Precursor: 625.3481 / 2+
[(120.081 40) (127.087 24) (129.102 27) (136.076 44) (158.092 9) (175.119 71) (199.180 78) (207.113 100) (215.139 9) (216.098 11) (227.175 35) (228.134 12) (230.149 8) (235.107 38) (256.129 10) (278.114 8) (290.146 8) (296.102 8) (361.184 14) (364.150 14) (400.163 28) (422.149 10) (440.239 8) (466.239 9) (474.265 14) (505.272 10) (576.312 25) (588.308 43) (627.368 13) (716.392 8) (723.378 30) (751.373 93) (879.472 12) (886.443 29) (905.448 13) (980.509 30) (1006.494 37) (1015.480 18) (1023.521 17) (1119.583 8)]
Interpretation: none found
Neutral mass: 1248.682 Da

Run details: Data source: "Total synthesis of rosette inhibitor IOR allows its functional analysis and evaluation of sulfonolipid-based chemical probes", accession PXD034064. The proteins were cleaved with trypsin.